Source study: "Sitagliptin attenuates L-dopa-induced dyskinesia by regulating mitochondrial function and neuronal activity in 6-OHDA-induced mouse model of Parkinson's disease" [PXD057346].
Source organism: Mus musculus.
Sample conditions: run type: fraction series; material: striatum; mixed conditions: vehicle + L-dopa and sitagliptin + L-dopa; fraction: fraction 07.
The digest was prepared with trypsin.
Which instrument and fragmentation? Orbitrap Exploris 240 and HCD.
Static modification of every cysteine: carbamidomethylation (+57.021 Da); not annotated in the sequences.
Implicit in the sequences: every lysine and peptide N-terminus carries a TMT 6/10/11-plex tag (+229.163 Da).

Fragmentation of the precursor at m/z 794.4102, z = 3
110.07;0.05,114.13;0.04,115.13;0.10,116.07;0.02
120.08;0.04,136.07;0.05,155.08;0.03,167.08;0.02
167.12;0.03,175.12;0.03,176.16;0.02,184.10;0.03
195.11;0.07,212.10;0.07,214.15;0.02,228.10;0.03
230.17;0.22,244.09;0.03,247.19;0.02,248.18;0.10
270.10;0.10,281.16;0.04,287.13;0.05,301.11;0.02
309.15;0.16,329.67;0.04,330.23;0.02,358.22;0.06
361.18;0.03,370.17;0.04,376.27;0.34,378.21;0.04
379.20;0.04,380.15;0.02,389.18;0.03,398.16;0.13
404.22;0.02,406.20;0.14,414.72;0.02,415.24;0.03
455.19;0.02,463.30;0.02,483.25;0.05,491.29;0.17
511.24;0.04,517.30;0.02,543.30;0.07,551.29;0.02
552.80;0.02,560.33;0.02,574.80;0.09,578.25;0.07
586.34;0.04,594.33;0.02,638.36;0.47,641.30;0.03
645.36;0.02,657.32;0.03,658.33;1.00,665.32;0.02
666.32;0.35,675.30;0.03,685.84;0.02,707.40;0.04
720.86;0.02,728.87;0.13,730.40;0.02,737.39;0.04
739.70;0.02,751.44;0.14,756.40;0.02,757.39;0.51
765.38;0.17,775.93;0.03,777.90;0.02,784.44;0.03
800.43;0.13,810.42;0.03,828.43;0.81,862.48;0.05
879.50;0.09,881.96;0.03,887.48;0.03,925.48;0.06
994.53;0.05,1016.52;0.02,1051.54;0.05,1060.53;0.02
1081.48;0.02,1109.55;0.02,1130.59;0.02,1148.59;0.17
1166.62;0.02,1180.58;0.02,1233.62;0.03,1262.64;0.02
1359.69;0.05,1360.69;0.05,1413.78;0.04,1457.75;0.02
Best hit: QGQDVAPPPNPGDQIFN(+0.98)K
P(correct): 0.99
Competing matches: nothing close
PTMs: deamidation on N17
Elemental formula: C100[13C]8H167N25[15N]2O33
Calculated mass: 2380.2429 Da
Error: -14.3 ppm
Bonds covered: 17 of 17
Observed mass: 2380.209 Da
Residues whose order the peaks leave open: none
Labelled peaks: 120.08 (F immonium), 155.08 (internal PG), 167.12 (internal PP-CO), 184.10 (internal PN-CO), 195.11 (internal PP), 212.10 (internal PN), 230.17 (intact tag), 244.09 (internal QD), 270.10 (internal PGD), 301.11 (internal GQD), 309.15 (internal PPN), 330.23 (a1+), 358.22 (b1+), 376.27 (y1+), 398.16 (internal PGDQ), 406.20 (internal PPPN), 415.24 (b2+), 491.29 (y2+), 511.24 (internal PGDQI), 543.30 (b3+), 574.80 (y8++), 578.25 (internal PPNPGD), 638.36 (y3+), 641.30 (b4-NH3+), 658.33 (b4+), 728.87 (y11++), 751.44 (y4+), 757.39 (b5+), 800.43 (a6+), 810.42 (b6-H2O+), 828.43 (b6+), 862.48 (y5-NH3+), 879.50 (y5+), 925.48 (b7+), 994.53 (y6+), 1051.54 (y7+), 1130.59 (y8-H2O+), 1148.59 (y8+), 1233.62 (b10+), 1262.64 (y9+), 1359.69 (y10+), 1360.69 (y10+ isotope)